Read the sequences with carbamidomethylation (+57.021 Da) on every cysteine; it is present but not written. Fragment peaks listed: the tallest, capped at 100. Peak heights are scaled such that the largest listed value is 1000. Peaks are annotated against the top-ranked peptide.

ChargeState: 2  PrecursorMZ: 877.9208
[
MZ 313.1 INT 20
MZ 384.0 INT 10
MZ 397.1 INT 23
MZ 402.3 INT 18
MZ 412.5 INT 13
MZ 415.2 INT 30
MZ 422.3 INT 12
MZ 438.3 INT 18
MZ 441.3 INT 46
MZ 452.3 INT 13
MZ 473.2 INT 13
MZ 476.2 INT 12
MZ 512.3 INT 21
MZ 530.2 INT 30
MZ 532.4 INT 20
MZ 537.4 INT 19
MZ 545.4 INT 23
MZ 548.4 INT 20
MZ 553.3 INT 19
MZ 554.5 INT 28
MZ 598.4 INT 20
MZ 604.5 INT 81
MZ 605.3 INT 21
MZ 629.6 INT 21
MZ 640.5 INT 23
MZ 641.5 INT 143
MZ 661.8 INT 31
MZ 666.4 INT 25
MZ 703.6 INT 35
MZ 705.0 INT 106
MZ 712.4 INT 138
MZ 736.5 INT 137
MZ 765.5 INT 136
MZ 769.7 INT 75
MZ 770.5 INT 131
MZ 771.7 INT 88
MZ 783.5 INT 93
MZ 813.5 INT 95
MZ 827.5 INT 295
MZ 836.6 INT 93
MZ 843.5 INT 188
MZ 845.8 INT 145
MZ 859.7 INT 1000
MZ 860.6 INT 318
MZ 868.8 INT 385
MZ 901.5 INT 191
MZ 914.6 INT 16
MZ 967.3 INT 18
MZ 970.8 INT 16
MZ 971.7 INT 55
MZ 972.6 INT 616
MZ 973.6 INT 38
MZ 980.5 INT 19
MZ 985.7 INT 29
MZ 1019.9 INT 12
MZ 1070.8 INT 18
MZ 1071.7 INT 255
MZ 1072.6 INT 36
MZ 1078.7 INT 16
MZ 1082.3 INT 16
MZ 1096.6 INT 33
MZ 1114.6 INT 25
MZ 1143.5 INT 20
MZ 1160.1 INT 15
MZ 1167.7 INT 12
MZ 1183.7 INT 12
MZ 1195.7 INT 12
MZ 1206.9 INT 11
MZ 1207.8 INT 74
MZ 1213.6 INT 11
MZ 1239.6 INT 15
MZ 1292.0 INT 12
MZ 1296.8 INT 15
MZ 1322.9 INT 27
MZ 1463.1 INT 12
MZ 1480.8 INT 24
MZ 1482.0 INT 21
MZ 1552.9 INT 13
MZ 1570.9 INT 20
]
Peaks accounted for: y3 +QQR[+10.0083] = 441.3, y4 +L = 554.5, y5 +S = 641.5, y6 +E = 770.5, y7 +M = 901.5, y8 +A = 972.6, y9 +V = 1071.7, y10 +K[+8.0142] = 1207.8, y10++ = 604.5, y11 +D = 1322.9, y12++ +T = 712.4, y14++ +SD = 813.5, b5 = 548.4, b7 +K[+8.0142]V = 783.5, b9 +AM = 985.7, b10 +E = 1114.6, b14 = 1570.9, y12-H2O++ = 703.6, b4-H2O = 415.2, b5-H2O = 530.2, b6-H2O = 666.4, b7-H2O = 765.5, b8-H2O = 836.6, b10-H2O = 1096.6, parent-H2O++ = 868.8, y8 iso1 = 973.6, y9 iso1 = 1072.6
Suggested sequence: ESDTDK[+8.0142]VAMESLQQR[+10.0083] (99%)
Theoretical neutral mass: 1753.8271 Da
Precursor error: -0.1 ppm
Share of listed intensity explained: 48%
Bonds covered: 12 of 14
Precursor neutral mass: 1753.827 Da

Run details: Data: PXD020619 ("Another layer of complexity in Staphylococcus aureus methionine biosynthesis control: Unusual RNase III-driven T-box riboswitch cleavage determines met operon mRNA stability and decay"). The sample comes from Staphylococcus aureus subsp. aureus str. Newman. The sample: strain: Newman; material: cells; medium: chemically defined medium without methionine; treatment: methionine addition after methionine deprivation; dose: 10 mM methionine. Protease: trypsin. Low-resolution MS/MS; allow 0.5 m/z on fragment masses.